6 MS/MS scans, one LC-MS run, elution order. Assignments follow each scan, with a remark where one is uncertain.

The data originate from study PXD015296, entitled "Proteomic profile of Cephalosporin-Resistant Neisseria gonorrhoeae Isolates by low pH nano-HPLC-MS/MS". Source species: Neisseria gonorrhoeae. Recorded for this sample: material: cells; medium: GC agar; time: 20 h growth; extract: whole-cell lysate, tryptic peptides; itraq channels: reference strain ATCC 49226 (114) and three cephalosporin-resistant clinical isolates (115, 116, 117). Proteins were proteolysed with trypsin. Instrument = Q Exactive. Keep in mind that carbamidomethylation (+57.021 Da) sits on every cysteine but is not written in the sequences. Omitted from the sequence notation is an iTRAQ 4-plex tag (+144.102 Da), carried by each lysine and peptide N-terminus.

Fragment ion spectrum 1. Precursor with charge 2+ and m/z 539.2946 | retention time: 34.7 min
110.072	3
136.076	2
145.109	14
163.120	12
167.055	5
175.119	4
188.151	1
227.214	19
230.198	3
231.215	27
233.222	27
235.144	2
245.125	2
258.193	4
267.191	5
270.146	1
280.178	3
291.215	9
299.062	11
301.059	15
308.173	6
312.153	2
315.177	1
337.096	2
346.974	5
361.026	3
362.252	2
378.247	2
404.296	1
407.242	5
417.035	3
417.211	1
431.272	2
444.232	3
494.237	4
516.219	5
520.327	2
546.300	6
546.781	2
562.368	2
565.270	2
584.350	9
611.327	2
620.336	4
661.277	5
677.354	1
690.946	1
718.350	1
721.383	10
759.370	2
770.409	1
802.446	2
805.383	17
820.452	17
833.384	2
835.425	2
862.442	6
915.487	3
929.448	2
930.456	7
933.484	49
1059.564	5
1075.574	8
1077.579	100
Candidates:
#1 AYDALSK + a sodium ion in place of a proton (+21.982 Da) (site open) 40%
Ion assignments:
291.215  y1+
378.247  y2+
562.368  y4+
862.442  y6+
516.219  b3+
188.151  a1+
1077.579  precursor+
136.076  imm(Y)
145.109  cleaved tag

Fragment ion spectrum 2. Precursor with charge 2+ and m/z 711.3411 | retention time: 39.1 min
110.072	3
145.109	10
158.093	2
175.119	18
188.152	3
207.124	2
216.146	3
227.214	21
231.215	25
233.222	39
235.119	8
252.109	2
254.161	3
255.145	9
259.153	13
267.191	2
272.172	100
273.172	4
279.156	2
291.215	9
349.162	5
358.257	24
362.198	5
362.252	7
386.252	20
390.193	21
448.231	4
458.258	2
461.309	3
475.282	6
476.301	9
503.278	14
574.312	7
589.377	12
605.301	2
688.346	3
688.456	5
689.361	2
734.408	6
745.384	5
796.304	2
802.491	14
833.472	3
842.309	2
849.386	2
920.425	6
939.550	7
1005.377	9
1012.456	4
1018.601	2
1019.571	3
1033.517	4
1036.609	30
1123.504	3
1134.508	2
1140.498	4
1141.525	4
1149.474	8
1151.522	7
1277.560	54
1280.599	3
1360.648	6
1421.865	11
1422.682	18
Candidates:
#1 HQMFEEYK with a sodium ion in place of a proton (+21.982 Da) (unlocalised) 40%
Ion assignments:
291.215  y1+
605.301  y3+
1012.456  y6+
1140.498  y7+
688.346  b4+
1123.504  y7-NH3+
110.072  imm(H)
145.109  cleaved tag

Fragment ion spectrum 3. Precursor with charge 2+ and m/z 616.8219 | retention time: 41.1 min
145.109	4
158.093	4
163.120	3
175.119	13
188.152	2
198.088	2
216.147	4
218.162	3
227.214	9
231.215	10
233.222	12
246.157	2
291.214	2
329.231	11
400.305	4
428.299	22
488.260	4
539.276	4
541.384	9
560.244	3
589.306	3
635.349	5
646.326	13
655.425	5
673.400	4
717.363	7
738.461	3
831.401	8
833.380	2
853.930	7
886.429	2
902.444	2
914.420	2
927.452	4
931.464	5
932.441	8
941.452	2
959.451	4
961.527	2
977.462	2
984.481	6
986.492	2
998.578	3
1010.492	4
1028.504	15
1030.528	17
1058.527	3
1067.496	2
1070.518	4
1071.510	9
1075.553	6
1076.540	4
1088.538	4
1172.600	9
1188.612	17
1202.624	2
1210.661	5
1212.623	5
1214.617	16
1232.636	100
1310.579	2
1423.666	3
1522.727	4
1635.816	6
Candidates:
#1 TYEIQASVR, carrying a sodium ion in place of a proton (+21.982 Da) at an undetermined site 40%
Ion assignments:
175.119  y1+
673.400  y6+
246.157  b1+
560.244  b3+
959.451  b7+
1058.527  b8+
158.093  y1-NH3+
941.452  b7-H2O+
218.162  a1+
931.464  a7+
1030.528  a8+
1232.636  precursor+
145.109  cleaved tag

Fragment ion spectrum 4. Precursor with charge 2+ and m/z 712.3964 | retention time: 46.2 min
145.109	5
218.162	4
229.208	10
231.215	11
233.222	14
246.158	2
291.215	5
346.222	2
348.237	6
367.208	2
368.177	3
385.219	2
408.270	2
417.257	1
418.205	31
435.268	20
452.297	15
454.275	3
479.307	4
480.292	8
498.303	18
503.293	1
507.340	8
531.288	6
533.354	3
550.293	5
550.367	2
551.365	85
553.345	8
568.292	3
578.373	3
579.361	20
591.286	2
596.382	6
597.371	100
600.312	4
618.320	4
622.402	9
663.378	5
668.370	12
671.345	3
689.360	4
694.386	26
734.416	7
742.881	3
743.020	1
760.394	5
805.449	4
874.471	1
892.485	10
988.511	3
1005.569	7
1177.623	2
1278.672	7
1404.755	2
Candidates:
#1 TGDISAALDSGK picked at isotope +1 90%
Ion assignments:
291.215  y1+
348.237  y2+
435.268  y3+
550.293  y4+
663.378  y5+
734.416  y6+
805.449  y7+
892.485  y8+
1005.569  y9+
503.293  y9++
1177.623  y11+
246.158  b1+
418.205  b3+
531.288  b4+
618.320  b5+
689.360  b6+
760.394  b7+
988.511  b9+
417.257  y3-H2O+
874.471  y8-H2O+
600.312  b5-H2O+
671.345  b6-H2O+
218.162  a1+
145.109  cleaved tag

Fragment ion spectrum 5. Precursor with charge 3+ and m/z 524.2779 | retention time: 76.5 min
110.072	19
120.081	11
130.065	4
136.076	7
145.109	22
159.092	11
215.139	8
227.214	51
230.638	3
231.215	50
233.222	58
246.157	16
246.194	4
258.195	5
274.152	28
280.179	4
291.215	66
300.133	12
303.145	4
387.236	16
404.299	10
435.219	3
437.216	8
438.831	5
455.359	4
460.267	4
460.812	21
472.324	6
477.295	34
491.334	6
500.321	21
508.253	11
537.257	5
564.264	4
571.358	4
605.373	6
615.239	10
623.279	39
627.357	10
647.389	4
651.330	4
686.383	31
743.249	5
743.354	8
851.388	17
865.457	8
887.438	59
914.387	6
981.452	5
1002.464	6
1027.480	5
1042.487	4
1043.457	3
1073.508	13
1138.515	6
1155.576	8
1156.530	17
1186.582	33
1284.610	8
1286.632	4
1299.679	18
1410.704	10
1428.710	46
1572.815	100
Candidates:
#1 EYADLDEIWK picked at isotope +1 90%
Ion assignments:
291.215  y1+
477.295  y2+
274.152  b1+
437.216  b2+
508.253  b3+
623.279  b4+
851.388  b6+
460.267  y2-NH3+
230.638  y2-NH3++
246.157  a1+
136.076  imm(Y)
159.092  imm(W)
145.109  cleaved tag

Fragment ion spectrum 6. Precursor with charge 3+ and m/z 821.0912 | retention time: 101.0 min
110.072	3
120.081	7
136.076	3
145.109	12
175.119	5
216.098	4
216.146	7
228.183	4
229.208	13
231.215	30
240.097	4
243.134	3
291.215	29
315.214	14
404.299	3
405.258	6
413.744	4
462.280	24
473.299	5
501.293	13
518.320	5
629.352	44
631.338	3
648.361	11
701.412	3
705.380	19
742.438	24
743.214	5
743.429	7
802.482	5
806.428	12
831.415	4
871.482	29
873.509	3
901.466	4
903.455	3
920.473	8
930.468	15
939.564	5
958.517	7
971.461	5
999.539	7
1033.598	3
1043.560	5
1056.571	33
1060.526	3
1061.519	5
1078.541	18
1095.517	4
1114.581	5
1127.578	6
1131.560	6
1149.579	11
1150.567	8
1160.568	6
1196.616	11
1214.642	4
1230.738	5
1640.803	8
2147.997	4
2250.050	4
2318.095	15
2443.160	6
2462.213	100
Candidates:
#1 RAETQAELAVFQDFFAQSTR picked at isotope +2 50%
Ion assignments:
175.119  y1+
971.461  y8+
501.293  b3+
930.468  b7+
1043.560  b8+
1114.581  b9+
1640.803  y14-H2O+
1196.616  b10-NH3+
473.299  a3+
120.081  imm(F)
145.109  cleaved tag